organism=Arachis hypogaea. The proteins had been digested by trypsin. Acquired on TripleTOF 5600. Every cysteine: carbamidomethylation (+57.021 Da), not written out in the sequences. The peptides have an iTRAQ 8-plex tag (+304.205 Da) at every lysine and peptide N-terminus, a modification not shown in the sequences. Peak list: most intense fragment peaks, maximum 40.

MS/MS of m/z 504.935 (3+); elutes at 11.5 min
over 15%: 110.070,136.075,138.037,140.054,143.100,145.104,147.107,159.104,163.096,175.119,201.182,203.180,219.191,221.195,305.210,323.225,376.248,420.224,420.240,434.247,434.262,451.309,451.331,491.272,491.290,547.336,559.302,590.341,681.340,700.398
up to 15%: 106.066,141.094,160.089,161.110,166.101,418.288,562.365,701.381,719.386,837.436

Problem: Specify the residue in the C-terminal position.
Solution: Arginine, symbol R.

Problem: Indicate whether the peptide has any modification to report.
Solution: No, there is none to report.

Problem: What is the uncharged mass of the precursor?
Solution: With 1.00728 as the proton mass, (m/z − 1.00728) × 3 = 1511.783 Da.

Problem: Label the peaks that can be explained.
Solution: [(136.08, "Y immonium"), (175.12, "y1"), (305.21, "tag ion"), (420.24, "b1"), (491.27, "b2"), (590.34, "b3"), (681.34, "y5"), (701.38, "b4-18"), (719.39, "b4")]

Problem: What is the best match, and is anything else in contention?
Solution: DAVEIYNTQR
Posterior probability: 99%